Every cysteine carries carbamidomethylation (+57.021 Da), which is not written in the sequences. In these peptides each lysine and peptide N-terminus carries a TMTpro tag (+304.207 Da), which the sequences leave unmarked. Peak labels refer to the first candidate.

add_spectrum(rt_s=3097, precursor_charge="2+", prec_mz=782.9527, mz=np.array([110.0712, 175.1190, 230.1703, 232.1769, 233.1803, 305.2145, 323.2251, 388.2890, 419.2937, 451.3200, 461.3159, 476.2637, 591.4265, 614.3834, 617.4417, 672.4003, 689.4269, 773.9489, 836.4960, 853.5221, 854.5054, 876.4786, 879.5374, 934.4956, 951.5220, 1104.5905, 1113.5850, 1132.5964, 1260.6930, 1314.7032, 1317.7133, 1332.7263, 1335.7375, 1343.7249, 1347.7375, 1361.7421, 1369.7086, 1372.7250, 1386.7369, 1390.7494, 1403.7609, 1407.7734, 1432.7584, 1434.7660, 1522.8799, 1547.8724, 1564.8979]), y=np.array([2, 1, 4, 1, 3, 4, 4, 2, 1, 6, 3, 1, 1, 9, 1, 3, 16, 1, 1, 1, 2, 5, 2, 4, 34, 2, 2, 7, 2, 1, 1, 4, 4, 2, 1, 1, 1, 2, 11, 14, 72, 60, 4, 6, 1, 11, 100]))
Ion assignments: 305.2145 [whole tag], 451.3200 [y1], 461.3159 [b1], 476.2637 [b5^2+], 614.3834 [y2], 672.4003 [b3-17], 689.4269 [b3], 773.9489 [p-18^2+], 836.4960 [b4], 876.4786 [y4], 934.4956 [b5-17], 951.5220 [b5], 1104.5905 [y6], 1564.8979 [p]
Top hit: RLDFDYK (0.99)
Modified residues: only the fixed ones | Formula: C60[13C]14H115N13[15N]4O19 | Monoisotopic mass: 1563.8906 Da | Error: +0.1 ppm | Explained intensity: 44% | Order taken from the database: L2-D3

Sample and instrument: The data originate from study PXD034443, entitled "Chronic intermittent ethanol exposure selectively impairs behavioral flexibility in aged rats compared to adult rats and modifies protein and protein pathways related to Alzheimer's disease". The sample comes from Rattus norvegicus. Recorded for this sample: material: hippocampus; time: aged (70 weeks old at start); tmt mix: ethanol gavage and water gavage rats; fraction: 9. The protein sample was treated with trypsin for digestion. Note that the instrument was Q Exactive HF.